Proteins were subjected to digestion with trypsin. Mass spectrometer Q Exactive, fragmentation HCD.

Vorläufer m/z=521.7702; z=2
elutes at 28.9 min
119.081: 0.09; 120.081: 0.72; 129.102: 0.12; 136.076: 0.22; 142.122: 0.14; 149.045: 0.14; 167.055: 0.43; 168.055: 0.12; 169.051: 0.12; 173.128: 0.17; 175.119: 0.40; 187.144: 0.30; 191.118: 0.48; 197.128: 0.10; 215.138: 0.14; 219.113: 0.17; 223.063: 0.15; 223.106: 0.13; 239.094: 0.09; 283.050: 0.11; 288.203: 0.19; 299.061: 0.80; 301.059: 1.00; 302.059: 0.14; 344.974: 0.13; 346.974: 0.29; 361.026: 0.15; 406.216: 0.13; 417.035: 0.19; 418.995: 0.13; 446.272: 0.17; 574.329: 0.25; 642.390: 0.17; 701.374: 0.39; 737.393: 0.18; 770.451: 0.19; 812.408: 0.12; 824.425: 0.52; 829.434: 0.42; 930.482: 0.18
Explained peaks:
120.081: immonium F
136.076: immonium Y
175.119: y1
191.118: a2
219.113: b2
288.203: y2
446.272: y4
574.329: y5
737.393: y6
824.425: y7
Proposed peptides:
* AFSYQSALR: 0.99
Modified residues: none
Formula: C47H71N13O14
Precursor error: +1.4 ppm
Share of listed intensity explained: 33%
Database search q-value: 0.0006
Measured neutral mass: 1041.526 Da
Order not shown by the fragments: A1-F2, S6-A7